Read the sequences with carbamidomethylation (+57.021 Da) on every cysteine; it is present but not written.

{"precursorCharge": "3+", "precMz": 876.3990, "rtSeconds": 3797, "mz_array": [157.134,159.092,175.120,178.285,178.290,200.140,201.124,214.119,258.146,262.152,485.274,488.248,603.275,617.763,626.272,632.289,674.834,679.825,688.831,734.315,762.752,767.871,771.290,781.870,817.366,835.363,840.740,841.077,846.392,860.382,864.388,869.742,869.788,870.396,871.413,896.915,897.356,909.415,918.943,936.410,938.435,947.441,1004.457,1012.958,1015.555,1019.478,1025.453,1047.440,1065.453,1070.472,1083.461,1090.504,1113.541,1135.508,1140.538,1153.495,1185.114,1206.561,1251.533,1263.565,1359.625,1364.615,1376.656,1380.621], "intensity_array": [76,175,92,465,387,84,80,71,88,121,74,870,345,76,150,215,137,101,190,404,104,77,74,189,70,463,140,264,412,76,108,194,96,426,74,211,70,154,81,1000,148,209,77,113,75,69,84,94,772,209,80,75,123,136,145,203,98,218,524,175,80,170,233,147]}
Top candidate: YKGLGEM[+15.9949]NPEQLWETTMDPESR 0.99
Formula: C112H171N29O40S2; Precursor error: +2.7 ppm; Backbone bonds with an ion: 13 of 21; Neutral mass: 2626.175 Da; Order not shown by the fragments: Y1-L4, G5-N8, P9-E10, P19-E20
Ions assigned: y1 at 175.120, y2 at 262.152, y4 at 488.248, y5 at 603.275, y6 at 734.315, y7 at 835.363, y8 at 936.410, y9 at 1065.453, y10 at 1251.533, y10++ at 626.272, y11 at 1364.615, y18++ at 1083.461, b8 at 909.415, b10 at 1135.508, b11 at 1263.565, b11++ at 632.289, b12 at 1376.656, b12++ at 688.831, b13++ at 781.870, b14++ at 846.392, b15++ at 896.915, b16++ at 947.441, b17++ at 1012.958, b18++ at 1070.472, y9-H2O at 1047.440, y10-NH3++ at 617.763, b12-NH3 at 1359.625, b12-H2O++ at 679.825, b16-H2O++ at 938.435, prec-H2O+++ at 870.396, Imm-W at 159.092

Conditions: Sample organism: Escherichia coli. Sample conditions: fraction: peptide SEC fraction 8. Enzymatic digestion was performed using trypsin. Instrument: Orbitrap Fusion Lumos; fragmentation: HCD.